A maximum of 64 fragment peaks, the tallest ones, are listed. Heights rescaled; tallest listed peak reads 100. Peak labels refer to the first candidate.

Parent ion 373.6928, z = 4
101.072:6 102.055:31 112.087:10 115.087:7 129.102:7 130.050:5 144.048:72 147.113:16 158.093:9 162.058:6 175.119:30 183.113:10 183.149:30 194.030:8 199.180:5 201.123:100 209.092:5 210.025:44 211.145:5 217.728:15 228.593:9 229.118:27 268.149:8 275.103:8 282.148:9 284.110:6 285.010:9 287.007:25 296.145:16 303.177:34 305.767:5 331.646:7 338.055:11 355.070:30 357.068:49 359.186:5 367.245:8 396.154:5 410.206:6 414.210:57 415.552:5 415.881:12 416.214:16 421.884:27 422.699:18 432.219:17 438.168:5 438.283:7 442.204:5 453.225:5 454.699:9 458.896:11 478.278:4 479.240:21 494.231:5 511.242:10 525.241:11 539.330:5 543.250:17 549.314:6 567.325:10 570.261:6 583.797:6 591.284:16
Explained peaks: y1+ +R at 175.119, y3+ +GA at 303.177, y4+ +E at 432.219, y10++ at 583.797, y11+++ +P at 421.884, b2+ +VE at 229.118, y1-NH3+ at 158.093, y4-H2O+ at 414.210, y5-NH3+ at 543.250, a2+ at 201.123, PLR internal at 367.245, PLRA internal at 438.283, LRAE(al) internal at 494.231, PLRAE(al) internal at 591.284, immonium Q at 101.072, immonium E at 102.055, immonium R-NH3 at 112.087
Interpretation: VEPLRAELQEGAR and an aluminium ion in place of three protons (+23.958 Da), position not fixed by the fragments - 90%
Organism: Homo sapiens

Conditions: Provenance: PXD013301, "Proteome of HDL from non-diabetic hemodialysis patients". The sample derives from Homo sapiens. Conditions of this sample: material: HDL from plasma; clinical group: healthy control (potential kidney donor). Peptides were generated by digestion with trypsin. Data acquired on Q Exactive.